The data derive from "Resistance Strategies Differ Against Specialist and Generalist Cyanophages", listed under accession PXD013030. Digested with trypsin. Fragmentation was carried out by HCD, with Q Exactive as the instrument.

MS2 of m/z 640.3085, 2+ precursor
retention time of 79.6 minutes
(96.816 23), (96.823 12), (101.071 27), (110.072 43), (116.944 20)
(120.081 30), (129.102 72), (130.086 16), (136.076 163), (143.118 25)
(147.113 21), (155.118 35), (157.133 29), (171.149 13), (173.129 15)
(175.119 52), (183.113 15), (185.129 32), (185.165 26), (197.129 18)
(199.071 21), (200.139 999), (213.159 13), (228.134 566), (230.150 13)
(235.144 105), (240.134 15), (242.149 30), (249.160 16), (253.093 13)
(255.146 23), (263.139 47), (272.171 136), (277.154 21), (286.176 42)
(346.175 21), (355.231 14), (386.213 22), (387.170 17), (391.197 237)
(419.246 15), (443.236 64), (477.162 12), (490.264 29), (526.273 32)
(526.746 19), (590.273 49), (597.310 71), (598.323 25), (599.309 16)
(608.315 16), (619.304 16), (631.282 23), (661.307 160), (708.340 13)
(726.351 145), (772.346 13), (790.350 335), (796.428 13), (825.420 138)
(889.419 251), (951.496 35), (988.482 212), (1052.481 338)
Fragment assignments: y1 = 175.119, y2 = 272.171, y3 = 386.213, y4 = 443.236, y5 = 590.273, y6 = 661.307, y7 = 790.350, y8 = 889.419, y9 = 1052.481, y9^2+ = 526.746, b2 = 228.134, b3 = 391.197, b4 = 490.264, b5 = 619.304, y2-NH3 = 255.146, y5-CH4SO = 526.273, y6-CH4SO = 597.310, y7-CH4SO = 726.351, y7-H2O = 772.346, y7-NH3^2+ = 387.170, y8-CH4SO = 825.420, y9-CH4SO = 988.482, a2 = 200.139, YV-CO internal = 235.144, LY-CO internal = 249.160, YV internal = 263.139, LY internal = 277.154, imm Y = 136.076
Best hit: (+57.02)-GLYVEAM(+15.99)GNPR, 70%